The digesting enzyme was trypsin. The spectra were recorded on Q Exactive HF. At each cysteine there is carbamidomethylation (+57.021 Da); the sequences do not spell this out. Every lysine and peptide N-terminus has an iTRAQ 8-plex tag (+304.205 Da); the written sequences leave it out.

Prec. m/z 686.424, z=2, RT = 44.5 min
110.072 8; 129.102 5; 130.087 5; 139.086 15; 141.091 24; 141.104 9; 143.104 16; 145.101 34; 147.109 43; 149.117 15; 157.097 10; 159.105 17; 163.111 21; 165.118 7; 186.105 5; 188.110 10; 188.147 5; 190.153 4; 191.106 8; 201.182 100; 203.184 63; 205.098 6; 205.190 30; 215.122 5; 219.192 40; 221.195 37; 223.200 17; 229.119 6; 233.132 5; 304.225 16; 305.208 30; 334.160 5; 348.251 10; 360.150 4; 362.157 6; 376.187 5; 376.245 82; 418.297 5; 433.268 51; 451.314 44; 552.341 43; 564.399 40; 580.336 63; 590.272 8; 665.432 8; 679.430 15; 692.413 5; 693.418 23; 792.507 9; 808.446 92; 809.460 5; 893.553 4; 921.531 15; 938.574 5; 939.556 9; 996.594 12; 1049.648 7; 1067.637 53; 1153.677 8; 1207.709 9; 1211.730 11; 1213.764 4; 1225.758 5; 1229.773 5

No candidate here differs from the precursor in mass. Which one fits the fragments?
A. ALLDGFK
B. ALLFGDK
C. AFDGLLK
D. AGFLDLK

D: AGFLDLK.

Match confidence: almost certain
Assigned peaks: 451.314 = y1; 564.399 = y2; 679.430 = y3; 792.507 = y4; 996.594 = y6; 376.245 = b1; 433.268 = b2; 580.336 = b3; 693.418 = b4; 808.446 = b5; 921.531 = b6; 348.251 = a1; 552.341 = a3; 305.208 = intact tag